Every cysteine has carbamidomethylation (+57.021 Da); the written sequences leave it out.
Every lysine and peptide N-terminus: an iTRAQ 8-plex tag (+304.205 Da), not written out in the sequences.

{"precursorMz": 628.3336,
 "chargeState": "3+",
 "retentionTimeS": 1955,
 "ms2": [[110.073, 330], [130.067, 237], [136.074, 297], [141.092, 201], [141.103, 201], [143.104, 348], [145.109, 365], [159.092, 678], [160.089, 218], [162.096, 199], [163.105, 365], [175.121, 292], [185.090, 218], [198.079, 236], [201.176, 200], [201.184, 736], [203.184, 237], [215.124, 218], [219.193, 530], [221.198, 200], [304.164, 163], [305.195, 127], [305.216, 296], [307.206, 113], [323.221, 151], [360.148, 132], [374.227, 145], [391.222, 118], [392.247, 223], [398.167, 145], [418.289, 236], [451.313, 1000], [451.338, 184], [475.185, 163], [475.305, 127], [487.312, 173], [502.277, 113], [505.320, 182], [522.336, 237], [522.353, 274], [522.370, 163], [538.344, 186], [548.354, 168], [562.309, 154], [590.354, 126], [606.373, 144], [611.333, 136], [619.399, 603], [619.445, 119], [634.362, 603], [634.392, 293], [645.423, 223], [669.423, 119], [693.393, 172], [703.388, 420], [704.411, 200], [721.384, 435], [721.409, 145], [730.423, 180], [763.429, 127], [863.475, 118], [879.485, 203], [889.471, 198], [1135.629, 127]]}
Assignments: 159.092 (immonium W); 305.216 (cleaved tag); 392.247 (b1+); 451.313 (y1+); 487.312 (b2-H2O+); 505.320 (b2+); 522.353 (y2+); 606.373 (a3+); 619.399 (y3+); 634.362 (b3+); 703.388 (b4-H2O+); 721.409 (b4+); 730.423 (y4-H2O+); 863.475 (y5+); 889.471 (b5-H2O+); 1135.629 (b7+)
Peptide matches:
1) SLESWLDEPAK | high
Mods: only the fixed ones; Chemical formula: C71[13C]14H135N19[15N]2O26; Share of listed intensity explained: 34%; Measured neutral mass: 1881.979 Da; Order taken from the database: W5-L6

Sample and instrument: Sample: Arachis hypogaea. Sample conditions: run type: fraction series; material: shell; extract: high-pH reversed-phase peptide fraction; itraq channels: mixed treatment conditions. Proteolytic enzyme: trypsin. Which instrument? TripleTOF 5600.